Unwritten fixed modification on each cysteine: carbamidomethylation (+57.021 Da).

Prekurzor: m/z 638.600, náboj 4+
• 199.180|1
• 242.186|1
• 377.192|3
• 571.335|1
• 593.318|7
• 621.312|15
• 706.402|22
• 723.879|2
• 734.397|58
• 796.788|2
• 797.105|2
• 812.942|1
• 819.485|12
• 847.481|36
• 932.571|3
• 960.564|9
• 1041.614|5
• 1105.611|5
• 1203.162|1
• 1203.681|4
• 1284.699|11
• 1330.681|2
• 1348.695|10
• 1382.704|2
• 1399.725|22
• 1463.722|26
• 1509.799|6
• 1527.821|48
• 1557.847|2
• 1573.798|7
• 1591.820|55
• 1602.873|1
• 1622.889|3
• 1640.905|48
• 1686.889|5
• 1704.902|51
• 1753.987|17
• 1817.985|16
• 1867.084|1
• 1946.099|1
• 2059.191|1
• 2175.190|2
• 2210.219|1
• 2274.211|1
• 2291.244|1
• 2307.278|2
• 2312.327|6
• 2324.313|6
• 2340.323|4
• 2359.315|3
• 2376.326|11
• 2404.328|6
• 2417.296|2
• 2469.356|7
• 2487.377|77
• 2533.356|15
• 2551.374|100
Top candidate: YGRPFLIIKDQDRKSRLM(+15.99)GLE
How sure: 99%
Modified residues: oxidation on M18 | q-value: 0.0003 | Source protein: T-complex protein 1 subunit epsilon (CCT5, P48643) | Location: 12-32 | Measured neutral mass: 2550.371 Da
Peak identities:
• 199.180|1 (none)
• 242.186|1 (int IK)
• 377.192|3 (b3)
• 571.335|1 (none)
• 593.318|7 (a5)
• 621.312|15 (b5)
• 706.402|22 (a6)
• 723.879|2 (none)
• 734.397|58 (b6)
• 796.788|2 (none)
• 797.105|2 (none)
• 812.942|1 (none)
• 819.485|12 (a7)
• 847.481|36 (b7)
• 932.571|3 (a8)
• 960.564|9 (b8)
• 1041.614|5 (y9-64)
• 1105.611|5 (y9)
• 1203.162|1 (none)
• 1203.681|4 (b10)
• 1284.699|11 (y11-64)
• 1330.681|2 (y11-18)
• 1348.695|10 (y11)
• 1382.704|2 (none)
• 1399.725|22 (y12-64)
• 1463.722|26 (y12)
• 1509.799|6 (none)
• 1527.821|48 (y13-64)
• 1557.847|2 (none)
• 1573.798|7 (y13-18)
• 1591.820|55 (y13)
• 1602.873|1 (b13)
• 1622.889|3 (none)
• 1640.905|48 (y14-64)
• 1686.889|5 (y14-18)
• 1704.902|51 (y14)
• 1753.987|17 (y15-64)
• 1817.985|16 (b15)
• 1867.084|1 (none)
• 1946.099|1 (none)
• 2059.191|1 (none)
• 2175.190|2 (y18)
• 2210.219|1 (none)
• 2274.211|1 (b19-17)
• 2291.244|1 (b19)
• 2307.278|2 (none)
• 2312.327|6 (none)
• 2324.313|6 (y20-64)
• 2340.323|4 (b20-64)
• 2359.315|3 (none)
• 2376.326|11 (a20)
• 2404.328|6 (b20)
• 2417.296|2 (none)
• 2469.356|7 (none)
• 2487.377|77 (none)
• 2533.356|15 (none)
• 2551.374|100 (prec)

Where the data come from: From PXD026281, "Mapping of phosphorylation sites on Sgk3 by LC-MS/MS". Organism(s): Homo sapiens. The sample: strain: HEK 293T cells (expression host); material: purified recombinant Sgk3 protein; extract: GluC digest. Peptides were produced with Glu-C as the protease. What were the spectra measured on? Q Exactive. Where isotope peaks gave a fragment's charge, it was converted to its singly charged m/z.